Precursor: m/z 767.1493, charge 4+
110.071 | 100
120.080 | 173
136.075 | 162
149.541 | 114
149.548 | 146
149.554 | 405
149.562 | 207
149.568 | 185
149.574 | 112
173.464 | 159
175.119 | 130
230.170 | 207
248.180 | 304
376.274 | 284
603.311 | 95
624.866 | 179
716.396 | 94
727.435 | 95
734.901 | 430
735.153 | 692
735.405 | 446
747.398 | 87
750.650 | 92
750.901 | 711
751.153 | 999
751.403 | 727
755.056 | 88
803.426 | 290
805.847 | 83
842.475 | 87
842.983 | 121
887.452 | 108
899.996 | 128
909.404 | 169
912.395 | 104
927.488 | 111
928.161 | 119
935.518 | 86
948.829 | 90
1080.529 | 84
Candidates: {"(tmt)-VNC(cam)ISPGYM(ox)DTELNRVPALDAQK(tmt)": 0.90}
Modified residues: a TMT 6/10/11-plex tag on the N-terminus, carbamidomethylation on C3, oxidation on M9 and a TMT 6/10/11-plex tag on K23
Theoretical neutral mass: 3064.5727 Da
Precursor mass error: -1.5 ppm
Explained intensity: 38%
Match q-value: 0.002
From protein: Uncharacterized protein (CTHT_0044120, G0S908)
Order not shown by the fragments: V1-C3, P6-M9, T11-E12, L13-Q22
Fragment ions: 751.153: precursor-CH4SO⁴⁺ | 751.403: precursor-CH4SO⁴⁺+i | 803.426: b5 | 376.274: y1 | 230.170: cleaved tag | 136.075: immonium Y | 899.996: y14²⁺ | 842.983: y13²⁺+i | 727.435: y11²⁺ | 603.311: b3 | 716.396: b4 | 755.056: y18³⁺ | 842.475: y13²⁺

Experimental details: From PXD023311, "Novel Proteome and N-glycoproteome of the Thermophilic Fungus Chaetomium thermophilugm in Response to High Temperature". Taxon: Thermochaetoides thermophila. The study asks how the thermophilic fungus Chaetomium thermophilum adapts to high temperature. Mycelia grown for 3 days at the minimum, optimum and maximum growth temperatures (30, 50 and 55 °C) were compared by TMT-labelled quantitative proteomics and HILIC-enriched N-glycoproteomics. Protein digestion was performed with trypsin. Instrument: Q Exactive Plus, HCD.